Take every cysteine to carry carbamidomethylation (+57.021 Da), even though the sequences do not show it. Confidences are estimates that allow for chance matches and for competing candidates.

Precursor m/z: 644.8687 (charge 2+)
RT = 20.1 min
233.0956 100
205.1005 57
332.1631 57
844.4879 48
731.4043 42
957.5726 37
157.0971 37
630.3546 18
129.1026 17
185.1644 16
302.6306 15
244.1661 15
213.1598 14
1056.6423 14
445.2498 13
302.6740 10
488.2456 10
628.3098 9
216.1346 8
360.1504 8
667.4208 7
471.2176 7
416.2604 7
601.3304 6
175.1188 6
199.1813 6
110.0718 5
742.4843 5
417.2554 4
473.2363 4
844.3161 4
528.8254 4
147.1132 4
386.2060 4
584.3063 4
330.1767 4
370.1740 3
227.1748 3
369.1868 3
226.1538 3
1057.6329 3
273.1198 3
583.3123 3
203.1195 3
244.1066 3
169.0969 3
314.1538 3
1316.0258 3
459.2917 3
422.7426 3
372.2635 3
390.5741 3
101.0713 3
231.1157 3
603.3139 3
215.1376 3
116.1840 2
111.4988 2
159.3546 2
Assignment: TMVIITGNSKPK (prob. 99%)
Elemental formula: C56H101N15O17S | Share of listed intensity explained: 75% | Protein's organism: Echinococcus multilocularis | Measured neutral mass: 1287.723 Da
Peak labels:
mz,ion
129.10,y1-H2O
147.11,y1
185.16,int VI-CO
199.18,int II-CO
203.12,int MV-CO
205.10,a2
213.16,int VI
215.14,int IT
216.13,int SK
226.15,y2-H2O
227.17,int II
231.12,int MV
233.10,b2
244.17,y2
273.12,int TGN
314.15,b3-H2O
330.18,int NSK
332.16,b3
360.15,int TGNS
372.26,y3
386.21,int ITGN
417.26,a4
422.74,y8++
445.25,b4
459.29,y4
528.83,y10++
630.35,y6
731.40,y7
844.49,y8
957.57,y9
1056.64,y10

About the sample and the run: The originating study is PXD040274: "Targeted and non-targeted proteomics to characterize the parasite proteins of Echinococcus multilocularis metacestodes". Sample origin: Echinococcus multilocularis. Experimental condition: material: metacestode vesicle tissue; method: nanoLC C18, Q Exactive, data-dependent label-free. Proteins were subjected to digestion with trypsin. The spectra were recorded with HCD fragmentation.